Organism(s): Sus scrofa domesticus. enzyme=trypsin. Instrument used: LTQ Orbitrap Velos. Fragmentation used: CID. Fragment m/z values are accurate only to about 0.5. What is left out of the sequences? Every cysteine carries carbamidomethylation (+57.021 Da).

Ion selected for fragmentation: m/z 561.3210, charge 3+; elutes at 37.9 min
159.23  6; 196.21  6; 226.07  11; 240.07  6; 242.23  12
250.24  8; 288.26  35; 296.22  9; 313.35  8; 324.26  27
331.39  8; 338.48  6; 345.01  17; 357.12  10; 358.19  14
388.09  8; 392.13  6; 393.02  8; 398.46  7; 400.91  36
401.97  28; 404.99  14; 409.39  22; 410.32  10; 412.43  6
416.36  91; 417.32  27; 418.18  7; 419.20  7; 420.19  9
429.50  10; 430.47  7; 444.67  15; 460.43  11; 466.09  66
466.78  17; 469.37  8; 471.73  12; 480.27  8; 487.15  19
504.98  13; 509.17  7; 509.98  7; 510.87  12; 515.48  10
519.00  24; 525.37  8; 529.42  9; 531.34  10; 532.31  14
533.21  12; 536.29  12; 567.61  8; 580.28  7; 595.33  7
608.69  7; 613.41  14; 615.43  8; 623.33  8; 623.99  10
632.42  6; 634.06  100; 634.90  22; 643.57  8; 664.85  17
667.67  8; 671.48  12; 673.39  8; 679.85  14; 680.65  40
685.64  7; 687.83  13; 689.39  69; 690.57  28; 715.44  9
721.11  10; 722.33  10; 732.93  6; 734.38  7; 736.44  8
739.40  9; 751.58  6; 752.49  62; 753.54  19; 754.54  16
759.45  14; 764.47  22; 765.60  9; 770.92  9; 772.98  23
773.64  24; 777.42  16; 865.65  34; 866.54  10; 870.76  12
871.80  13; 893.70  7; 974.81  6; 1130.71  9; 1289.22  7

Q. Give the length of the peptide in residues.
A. 14 residues in total.

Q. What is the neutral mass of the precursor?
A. It comes to 1680.941 Da, via (m/z − 1.00728) × 3.

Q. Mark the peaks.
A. y3 = 416.36, y4 = 531.34, y5 = 632.42, y6 = 689.39, y8++ = 466.09, y13++ = 772.98, b2 = 324.26, b6 = 752.49, b7 = 865.65, b11++ = 634.06, y3-H2O = 398.46, y5-NH3 = 615.43, b6-H2O = 734.38, a2 = 296.22, y7++ or a3 = 409.39, immonium W = 159.23, y3 iso1 = 417.32, b6 iso1 = 753.54, b7 iso1 = 866.54

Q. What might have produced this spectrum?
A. HWLVTDIKGTDIRK
Confidence: 0.90

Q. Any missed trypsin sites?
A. The enzyme failed to cut after K8 and R13, giving a count of 2.

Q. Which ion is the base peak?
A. The m/z 634.06 peak is b11++, meaning the first 11 residues (HWLVTDIKGTD), charge 2+.